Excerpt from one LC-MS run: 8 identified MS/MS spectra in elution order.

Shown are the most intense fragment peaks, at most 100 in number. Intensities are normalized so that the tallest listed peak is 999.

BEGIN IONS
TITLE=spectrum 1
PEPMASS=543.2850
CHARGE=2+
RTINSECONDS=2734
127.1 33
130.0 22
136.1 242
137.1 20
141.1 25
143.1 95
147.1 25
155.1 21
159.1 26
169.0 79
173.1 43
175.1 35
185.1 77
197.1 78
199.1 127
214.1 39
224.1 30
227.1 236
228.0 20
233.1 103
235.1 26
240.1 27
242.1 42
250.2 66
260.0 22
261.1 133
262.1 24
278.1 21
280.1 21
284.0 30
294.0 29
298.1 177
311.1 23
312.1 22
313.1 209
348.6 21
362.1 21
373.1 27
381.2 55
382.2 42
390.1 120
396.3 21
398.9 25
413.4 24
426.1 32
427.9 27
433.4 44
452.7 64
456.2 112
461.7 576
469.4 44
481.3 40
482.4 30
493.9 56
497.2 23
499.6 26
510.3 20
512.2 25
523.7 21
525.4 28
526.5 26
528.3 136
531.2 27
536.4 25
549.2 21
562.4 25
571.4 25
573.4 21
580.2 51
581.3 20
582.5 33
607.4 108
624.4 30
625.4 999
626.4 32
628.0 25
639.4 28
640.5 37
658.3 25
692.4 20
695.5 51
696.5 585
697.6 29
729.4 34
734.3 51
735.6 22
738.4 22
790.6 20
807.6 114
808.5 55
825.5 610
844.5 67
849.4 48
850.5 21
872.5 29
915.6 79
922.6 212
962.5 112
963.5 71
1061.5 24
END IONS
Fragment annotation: y1 +R[Label:13C(6)15N(4)] = 185.1, y4 +PFV = 528.3, y5 +P = 625.4, y5 2+ = 313.1, y6 +A = 696.5, y7 +E = 825.5, y8 +P = 922.6, y8 2+ = 461.7, b2 +YP = 261.1, b3 +E = 390.1, y5-H2O = 607.4, y7-H2O = 807.6, a2 = 233.1, y5 isotope = 626.4, y6 isotope = 697.6
Match: YPEAPPFVR[Label:13C(6)15N(4)] (0.99)
Molecular formula: C46[13C]6H74N8[15N]4O13 | Theoretical neutral mass: 1084.5581 Da

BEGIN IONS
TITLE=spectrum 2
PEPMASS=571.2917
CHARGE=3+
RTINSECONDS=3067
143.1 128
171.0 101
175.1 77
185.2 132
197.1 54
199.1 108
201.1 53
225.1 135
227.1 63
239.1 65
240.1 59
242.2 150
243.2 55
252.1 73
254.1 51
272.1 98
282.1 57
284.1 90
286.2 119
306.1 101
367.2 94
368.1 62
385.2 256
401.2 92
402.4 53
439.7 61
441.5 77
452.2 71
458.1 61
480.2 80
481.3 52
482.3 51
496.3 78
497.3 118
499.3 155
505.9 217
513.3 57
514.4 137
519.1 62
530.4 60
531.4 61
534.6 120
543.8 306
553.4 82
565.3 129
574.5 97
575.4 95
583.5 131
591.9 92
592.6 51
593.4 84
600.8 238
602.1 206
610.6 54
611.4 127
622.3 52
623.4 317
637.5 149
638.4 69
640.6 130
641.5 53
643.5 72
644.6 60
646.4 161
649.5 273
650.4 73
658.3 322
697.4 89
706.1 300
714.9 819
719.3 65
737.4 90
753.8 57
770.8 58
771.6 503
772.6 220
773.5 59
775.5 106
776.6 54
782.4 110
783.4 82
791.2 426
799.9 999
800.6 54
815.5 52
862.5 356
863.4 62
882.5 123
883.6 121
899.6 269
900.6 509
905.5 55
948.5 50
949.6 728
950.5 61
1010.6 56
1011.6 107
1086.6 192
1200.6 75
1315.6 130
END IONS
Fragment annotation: y1 +R[Label:13C(6)15N(4)] = 185.2, y2 +T = 286.2, y3 +V = 385.2, y4 +N = 499.3, y5 +F = 646.4, y6 +E = 775.5, y7 +S = 862.5, y8 +S = 949.6, y9 +H = 1086.6, y9 2+ = 543.8, y10 +N = 1200.6, y10 2+ = 600.8, y10 3+ = 401.2, y11 +D = 1315.6, y11 2+ = 658.3, y12 2+ +L = 714.9, y13 2+ +L = 771.6, y14 2+ +G = 799.9, b2 +LG = 171.0, b3 +L = 284.1, y10-H2O 2+ = 591.9, y11-H2O 2+ = 649.5, y14-H2O 2+ = 791.2, prec-H2O 3+ = 565.3, y6 isotope = 776.6, y7 isotope = 863.4, y8 isotope = 950.5
Match: LGLLDNHSSEFNVTR[Label:13C(6)15N(4)] (0.99)
Molecular formula: C67[13C]6H116N18[15N]4O25 | Theoretical neutral mass: 1710.8565 Da

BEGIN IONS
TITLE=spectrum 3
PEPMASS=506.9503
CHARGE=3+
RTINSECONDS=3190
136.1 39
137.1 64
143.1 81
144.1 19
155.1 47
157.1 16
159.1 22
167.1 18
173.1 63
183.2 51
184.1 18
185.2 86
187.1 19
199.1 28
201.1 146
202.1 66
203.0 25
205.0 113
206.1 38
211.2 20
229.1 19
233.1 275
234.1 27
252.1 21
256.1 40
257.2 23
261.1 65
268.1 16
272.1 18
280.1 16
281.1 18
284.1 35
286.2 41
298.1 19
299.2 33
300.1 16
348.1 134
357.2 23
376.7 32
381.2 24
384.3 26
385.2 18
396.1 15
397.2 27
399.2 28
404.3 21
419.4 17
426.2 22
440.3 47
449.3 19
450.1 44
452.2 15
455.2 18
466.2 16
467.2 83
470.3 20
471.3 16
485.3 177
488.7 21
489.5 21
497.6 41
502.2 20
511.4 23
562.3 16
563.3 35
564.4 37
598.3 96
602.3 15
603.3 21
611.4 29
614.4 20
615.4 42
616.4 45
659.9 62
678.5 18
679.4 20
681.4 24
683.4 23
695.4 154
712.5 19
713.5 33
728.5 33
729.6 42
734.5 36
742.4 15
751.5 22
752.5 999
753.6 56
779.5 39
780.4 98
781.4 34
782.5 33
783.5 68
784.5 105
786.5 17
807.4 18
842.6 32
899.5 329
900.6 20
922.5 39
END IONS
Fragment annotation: y1 +R[Label:13C(6)15N(4)] = 185.2, y4 +PGQ = 467.2, y5 +K[Label:13C(6)15N(2)] = 603.3, y7 2+ +GF = 404.3, y8 +D = 922.5, y9 2+ +V = 511.4, y11 2+ +SL = 611.4, b2 +SI = 201.1, a2 = 173.1, b7-H2O 2+ or b7-NH3 2+ = 348.1
Match: SIPSLVDGFK[Label:13C(6)15N(2)]PGQR[Label:13C(6)15N(4)] (0.90)
Molecular formula: C55[13C]12H109N13[15N]6O20 | Theoretical neutral mass: 1517.8321 Da

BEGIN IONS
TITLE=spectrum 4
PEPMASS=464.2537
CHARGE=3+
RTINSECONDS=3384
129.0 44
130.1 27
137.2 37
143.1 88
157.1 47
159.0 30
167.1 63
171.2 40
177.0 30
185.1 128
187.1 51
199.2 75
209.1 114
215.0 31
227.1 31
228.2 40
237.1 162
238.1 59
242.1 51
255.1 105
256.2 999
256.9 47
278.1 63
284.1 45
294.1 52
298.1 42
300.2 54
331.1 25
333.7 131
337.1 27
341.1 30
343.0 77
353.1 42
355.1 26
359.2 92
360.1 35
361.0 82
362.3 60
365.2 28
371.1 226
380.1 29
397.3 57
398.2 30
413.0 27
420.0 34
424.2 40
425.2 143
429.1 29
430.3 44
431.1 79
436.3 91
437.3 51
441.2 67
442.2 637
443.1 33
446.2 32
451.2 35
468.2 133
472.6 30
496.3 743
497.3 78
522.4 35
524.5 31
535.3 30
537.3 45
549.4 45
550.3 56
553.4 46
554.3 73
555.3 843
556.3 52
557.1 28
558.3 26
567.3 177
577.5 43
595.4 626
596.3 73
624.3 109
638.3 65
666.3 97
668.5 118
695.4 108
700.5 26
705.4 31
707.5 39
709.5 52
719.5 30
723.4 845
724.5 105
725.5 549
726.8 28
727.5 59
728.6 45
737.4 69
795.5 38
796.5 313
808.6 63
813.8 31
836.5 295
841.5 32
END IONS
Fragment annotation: y1 +R[Label:13C(6)15N(4)] = 185.1, y2 +A = 256.2, y3 +D = 371.1, y4 +A = 442.2, y5 +L = 555.3, y6 +L = 668.5, y7 +G = 725.5, y8 +A = 796.5, b2 +HV = 237.1, b3 +G = 294.1, b4 +M = 425.2, b5 +A = 496.3, b6 +V = 595.4, b7 +A = 666.3, b7 2+ = 333.7, b8 +G = 723.4, b9 +L = 836.5, a2 = 209.1, a5 = 468.2, a6 = 567.3, y4 isotope = 443.1, b5 isotope = 497.3, y5 isotope = 556.3, b6 isotope = 596.3, b8 isotope = 724.5
Match: HVGMAVAGLLADAR[Label:13C(6)15N(4)] (0.99)
Molecular formula: C53[13C]6H101N15[15N]4O17S | Theoretical neutral mass: 1389.7426 Da

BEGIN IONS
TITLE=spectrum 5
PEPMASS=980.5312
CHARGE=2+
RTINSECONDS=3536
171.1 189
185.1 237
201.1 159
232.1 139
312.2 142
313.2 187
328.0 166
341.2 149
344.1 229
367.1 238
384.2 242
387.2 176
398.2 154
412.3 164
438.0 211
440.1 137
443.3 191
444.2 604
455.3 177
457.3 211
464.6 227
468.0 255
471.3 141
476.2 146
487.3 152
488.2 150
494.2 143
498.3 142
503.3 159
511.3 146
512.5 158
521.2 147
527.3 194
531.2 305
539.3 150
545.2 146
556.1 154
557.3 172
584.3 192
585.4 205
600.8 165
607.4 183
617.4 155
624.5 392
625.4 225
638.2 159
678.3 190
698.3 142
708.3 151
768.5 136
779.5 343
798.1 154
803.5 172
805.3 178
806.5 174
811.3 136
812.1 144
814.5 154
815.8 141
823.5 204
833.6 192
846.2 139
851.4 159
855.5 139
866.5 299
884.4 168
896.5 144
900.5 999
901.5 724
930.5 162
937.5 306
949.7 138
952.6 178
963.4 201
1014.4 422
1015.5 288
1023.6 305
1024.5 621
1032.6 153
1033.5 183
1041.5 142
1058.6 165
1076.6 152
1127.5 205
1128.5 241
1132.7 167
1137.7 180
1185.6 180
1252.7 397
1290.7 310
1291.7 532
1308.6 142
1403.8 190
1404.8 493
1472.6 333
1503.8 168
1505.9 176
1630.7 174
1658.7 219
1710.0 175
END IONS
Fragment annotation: y4 = 398.2, y5 +E = 527.3, y6 +P = 624.5, y8 +AQ = 823.5, y9 +E = 952.6, y10 +A = 1023.6, y10 2+ = 512.5, y14 = 1505.9, b2 +AL = 185.1, b3 +Q = 313.2, b4 +A = 384.2, b5 +A = 455.3, b9 = 937.5, b11 +AE = 1137.7, b4-NH3 = 367.1
Match: ALQAAIQQLAEAQPEATAK[Label:13C(6)15N(2)] (0.99)
Molecular formula: C78[13C]6H142N22[15N]2O29 | Theoretical neutral mass: 1959.0517 Da

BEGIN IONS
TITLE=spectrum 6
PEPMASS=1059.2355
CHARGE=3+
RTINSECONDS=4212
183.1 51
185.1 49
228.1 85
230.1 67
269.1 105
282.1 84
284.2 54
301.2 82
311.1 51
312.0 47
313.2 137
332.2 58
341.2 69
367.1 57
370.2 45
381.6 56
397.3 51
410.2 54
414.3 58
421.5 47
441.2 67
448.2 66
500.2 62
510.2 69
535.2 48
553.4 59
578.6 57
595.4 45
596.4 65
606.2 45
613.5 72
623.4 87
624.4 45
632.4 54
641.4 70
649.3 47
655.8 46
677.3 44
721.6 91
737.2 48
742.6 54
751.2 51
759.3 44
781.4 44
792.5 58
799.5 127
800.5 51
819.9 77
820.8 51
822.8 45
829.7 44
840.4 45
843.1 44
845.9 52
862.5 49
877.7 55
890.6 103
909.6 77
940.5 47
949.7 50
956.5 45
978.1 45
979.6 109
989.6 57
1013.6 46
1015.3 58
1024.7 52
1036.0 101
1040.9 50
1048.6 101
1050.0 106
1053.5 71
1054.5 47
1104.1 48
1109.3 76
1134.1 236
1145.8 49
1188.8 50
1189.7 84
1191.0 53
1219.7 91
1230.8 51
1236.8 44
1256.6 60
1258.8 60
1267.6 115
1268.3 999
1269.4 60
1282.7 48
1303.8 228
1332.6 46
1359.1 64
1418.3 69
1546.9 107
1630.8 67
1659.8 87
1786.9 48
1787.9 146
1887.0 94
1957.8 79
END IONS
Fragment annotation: y1 +R[Label:13C(6)15N(4)] = 185.1, y2 +F = 332.2, y5 +FLE = 721.6, y6 +A = 792.5, y9 +K[Label:13C(6)15N(2)]NF = 1189.7, y12 +NQD = 1546.9, y13 +I = 1659.8, y14 +Q = 1787.9, y15 +V = 1887.0, y16 2+ +A = 979.6, y17 2+ +L = 1036.0, y19 2+ +PV = 1134.1, y20 2+ +N = 1191.0, y22 2+ +PG = 1268.3, y23 2+ +A = 1303.8, y25 2+ +TQ = 1418.3, b3 +LGG = 228.1, b4 +L = 341.2, b7 +TQA = 641.4, b10 +PGN = 909.6, b7-H2O = 623.4, a4 = 313.2
Match: LGGLTQAPGNPVLAVQINQDK[Label:13C(6)15N(2)]NFAFLEFR[Label:13C(6)15N(4)] (0.99)
Molecular formula: C132[13C]12H225N33[15N]6O41 | Theoretical neutral mass: 3174.6945 Da

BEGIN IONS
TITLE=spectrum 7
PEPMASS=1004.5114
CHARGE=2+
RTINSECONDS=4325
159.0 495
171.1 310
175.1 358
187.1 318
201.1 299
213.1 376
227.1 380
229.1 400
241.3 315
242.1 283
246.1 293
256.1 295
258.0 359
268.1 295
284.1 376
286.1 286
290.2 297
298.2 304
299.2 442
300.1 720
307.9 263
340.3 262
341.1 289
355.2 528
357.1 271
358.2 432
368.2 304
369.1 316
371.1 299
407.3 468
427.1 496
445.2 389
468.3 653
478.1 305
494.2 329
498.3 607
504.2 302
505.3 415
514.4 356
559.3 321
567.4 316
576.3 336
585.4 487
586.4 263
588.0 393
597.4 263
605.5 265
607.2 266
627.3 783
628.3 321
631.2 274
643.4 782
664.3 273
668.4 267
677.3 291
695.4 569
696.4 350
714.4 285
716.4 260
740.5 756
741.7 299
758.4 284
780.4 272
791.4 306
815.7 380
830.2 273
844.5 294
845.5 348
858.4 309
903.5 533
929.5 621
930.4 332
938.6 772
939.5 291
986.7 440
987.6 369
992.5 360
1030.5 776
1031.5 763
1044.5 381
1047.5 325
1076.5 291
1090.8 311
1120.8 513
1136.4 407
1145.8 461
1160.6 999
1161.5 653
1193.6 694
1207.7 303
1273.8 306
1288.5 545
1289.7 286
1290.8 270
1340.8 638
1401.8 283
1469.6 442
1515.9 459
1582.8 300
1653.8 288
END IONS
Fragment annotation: y7 = 929.5, y8 +T = 1030.5, y9 +Y = 1193.6, y9 2+ = 597.4, y10 +F = 1340.8, y11 +E = 1469.6, y12 +L = 1582.8, y13 +A = 1653.8, b4 = 355.2, b7 +ALE = 668.4, Imm-W = 159.0, y7 isotope = 930.4
Match: AGLLALEFYTPEAFNWR[Label:13C(6)15N(4)] (0.90)
Molecular formula: C90[13C]6H136N18[15N]4O25 | Theoretical neutral mass: 2007.0130 Da

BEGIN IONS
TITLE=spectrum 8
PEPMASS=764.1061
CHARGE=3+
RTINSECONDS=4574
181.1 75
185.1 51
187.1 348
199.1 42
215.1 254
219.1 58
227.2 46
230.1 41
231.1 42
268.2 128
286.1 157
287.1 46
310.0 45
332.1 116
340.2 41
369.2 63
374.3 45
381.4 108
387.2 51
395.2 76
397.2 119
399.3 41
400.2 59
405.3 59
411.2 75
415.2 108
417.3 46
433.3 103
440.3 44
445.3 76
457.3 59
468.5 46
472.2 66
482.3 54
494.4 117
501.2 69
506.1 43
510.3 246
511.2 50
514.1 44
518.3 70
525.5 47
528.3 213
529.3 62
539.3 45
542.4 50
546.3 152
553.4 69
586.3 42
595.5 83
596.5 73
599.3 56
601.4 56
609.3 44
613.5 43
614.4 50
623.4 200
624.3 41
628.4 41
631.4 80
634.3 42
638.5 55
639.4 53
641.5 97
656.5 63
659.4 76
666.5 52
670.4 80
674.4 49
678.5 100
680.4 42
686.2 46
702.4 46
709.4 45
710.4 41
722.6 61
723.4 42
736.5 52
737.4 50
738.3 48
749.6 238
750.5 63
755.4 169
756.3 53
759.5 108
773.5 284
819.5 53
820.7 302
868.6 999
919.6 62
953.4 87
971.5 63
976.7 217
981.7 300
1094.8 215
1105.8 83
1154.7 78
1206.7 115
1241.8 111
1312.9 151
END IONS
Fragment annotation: y2 +LK[Label:13C(6)15N(2)] = 268.2, y3 +L = 381.4, y4 +L = 494.4, y6 +AL = 678.5, y7 +A = 749.6, y8 +A = 820.7, y9 +V = 919.6, y10 +G = 976.7, y11 +E = 1105.8, y11 2+ = 553.4, y12 +T = 1206.7, y15 2+ +PTI = 759.5, b3 +AAS = 230.1, b5 +QS = 445.3, b6 +T = 546.3, b7 +Q = 674.4, b8 +V = 773.5, b10 +PT = 971.5, b6-H2O = 528.3, b8-H2O = 755.4, b10-H2O = 953.4, b8-H2O isotope = 756.3
Match: AASQSTQVPTITEGVAAALLLLK[Label:13C(6)15N(2)] (0.99)
Molecular formula: C95[13C]6H176N24[15N]2O33 | Theoretical neutral mass: 2289.3035 Da

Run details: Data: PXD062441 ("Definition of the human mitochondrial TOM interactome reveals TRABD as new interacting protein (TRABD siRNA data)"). Source organism: Homo sapiens. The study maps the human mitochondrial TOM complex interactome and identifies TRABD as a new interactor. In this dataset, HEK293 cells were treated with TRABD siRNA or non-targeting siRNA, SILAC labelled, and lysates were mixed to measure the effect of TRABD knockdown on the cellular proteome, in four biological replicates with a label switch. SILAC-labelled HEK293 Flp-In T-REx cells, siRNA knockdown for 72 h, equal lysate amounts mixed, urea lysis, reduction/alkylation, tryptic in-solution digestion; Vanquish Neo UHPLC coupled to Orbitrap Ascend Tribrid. Sample details: strain: HEK293 Flp-In T-REx; material: whole cell lysate; medium: SILAC DMEM high glucose with 10% dialyzed FBS; time: 72 h after siRNA transfection; silac mix: TRABD siRNA versus non-targeting siRNA. enzyme=trypsin. Setup: Orbitrap Ascend, HCD. Fragments were measured at unit resolution, so match them within 0.5 m/z.